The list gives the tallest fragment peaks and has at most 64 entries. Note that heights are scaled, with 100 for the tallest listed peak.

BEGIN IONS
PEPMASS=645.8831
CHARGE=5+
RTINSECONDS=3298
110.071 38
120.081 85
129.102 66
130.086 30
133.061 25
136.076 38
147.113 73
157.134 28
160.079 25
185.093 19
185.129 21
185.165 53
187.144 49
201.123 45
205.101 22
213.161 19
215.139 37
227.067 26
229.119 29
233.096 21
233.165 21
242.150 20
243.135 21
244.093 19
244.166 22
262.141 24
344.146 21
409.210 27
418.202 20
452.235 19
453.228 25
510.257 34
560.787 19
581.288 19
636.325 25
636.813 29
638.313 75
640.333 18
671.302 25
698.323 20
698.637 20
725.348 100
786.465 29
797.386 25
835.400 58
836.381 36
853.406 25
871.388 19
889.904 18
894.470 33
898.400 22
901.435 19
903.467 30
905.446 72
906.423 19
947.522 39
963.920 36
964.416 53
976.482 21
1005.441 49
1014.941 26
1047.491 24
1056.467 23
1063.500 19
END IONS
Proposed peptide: MTVAHMWFDNQIHEADTTEDQSGATFDK
Reliability: fairly confident
Formula: C138H201N37O49S2; Theoretical neutral mass: 3224.3815 Da; Precursor mass error: -0.7 ppm; Matched intensity: 43%; Cleavages seen: 10 of 27; Precursor neutral mass: 3224.379 Da; Residues whose order the peaks leave open: M1-T2, V3-M6, W7-D16, T17-D20, G23-A24
Identified fragments: 147.113 y1, 262.141 y2, 409.210 y3, 510.257 y4, 638.313 y6, 725.348 y7, 853.406 y8, 233.096 b2, 671.302 b6, 963.920 b16++, 129.102 y1-H2O, 130.086 y1-NH3, 835.400 y8-H2O, 836.381 y8-NH3, 418.202 y8-H2O++, 1005.441 b17-H2O++, 205.101 a2, 110.071 immonium H, 120.081 immonium F, 964.416 b16++ M+1

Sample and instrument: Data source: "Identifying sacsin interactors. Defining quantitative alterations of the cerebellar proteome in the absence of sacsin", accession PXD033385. Organisms in this study: Homo sapiens and Mus musculus. Sample details: strain: C57BL/6; material: cerebellum; genotype: wild type; extract: whole tissue lysate (8 M urea); method: Orbitrap Exploris 480. Protein digestion was performed with trypsin. Fragmentation type: HCD.